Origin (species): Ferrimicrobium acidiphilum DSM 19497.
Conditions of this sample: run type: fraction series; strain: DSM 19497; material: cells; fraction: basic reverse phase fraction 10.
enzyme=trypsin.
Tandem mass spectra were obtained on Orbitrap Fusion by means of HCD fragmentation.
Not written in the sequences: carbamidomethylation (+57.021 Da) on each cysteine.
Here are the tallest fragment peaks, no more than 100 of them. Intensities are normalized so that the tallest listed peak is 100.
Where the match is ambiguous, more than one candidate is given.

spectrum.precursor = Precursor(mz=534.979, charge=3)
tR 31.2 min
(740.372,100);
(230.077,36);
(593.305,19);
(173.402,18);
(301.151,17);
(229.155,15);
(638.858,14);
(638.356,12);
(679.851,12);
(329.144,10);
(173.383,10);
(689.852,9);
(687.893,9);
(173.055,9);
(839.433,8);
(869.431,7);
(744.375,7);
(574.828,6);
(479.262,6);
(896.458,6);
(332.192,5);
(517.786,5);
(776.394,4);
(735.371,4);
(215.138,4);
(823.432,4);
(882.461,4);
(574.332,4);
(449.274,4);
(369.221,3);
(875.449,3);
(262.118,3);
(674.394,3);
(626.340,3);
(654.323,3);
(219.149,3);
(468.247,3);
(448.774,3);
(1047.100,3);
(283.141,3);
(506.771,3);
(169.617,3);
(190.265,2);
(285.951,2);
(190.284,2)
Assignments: 229.16 = y2 | 468.25 = b9^2 | 517.79 = b10^2 | 574.33 = b11^2 | 638.36 = b12^2 | 687.89 = b13^2 | 638.86 = b12^2 isotope
Assignment: KPATLETGHVLQVPL
Confidence in the match: 80%
Could also be: other (20%)